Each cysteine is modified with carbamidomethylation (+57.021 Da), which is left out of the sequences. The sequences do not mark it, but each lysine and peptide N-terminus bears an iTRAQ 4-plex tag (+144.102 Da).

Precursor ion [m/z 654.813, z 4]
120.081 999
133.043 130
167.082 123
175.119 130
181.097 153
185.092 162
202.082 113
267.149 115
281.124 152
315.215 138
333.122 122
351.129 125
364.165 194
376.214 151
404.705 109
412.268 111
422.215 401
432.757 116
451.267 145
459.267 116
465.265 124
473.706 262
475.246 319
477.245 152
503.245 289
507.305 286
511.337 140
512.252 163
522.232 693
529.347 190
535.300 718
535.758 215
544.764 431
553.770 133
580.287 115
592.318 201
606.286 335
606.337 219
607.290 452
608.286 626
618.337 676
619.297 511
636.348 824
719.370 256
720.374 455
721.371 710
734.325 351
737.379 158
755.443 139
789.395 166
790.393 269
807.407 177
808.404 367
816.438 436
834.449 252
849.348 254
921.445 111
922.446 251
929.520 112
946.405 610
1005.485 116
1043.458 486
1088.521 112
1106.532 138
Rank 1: YNLTPTIFFCATPPDDGNLCR
Probability correct: 0.99
Runners-up: -
Elemental formula: C113[13C]3H174N29[15N]O35S2
Theoretical neutral mass: 2615.2270 Da
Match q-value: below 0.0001
From protein: Sorbitol dehydrogenase (Sord, Q64442)
Taxon: Mus musculus
Measured neutral mass: 2615.223 Da
Matched peaks: {"120.08": "imm F", "133.04": "imm C(cam)", "175.12": "y1", "333.12": "int. CAT", "422.22": "b2", "473.71": "y8 2+", "507.31": "a3", "522.23": "y9 2+", "535.30": "b3", "618.34": "b4-H2O", "619.30": "y5", "636.35": "b4", "734.33": "y6", "816.44": "b6-H2O", "834.45": "b6", "849.35": "y7", "929.52": "b7-H2O", "946.41": "y8", "1043.46": "y9"}

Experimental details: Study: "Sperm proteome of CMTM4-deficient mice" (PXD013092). Material from Mus musculus was analysed. Sample details: material: sperm; itraq mix: Cmtm4 knockout and wild type. Digestion enzyme: trypsin. Note that the instrument was Q Exactive.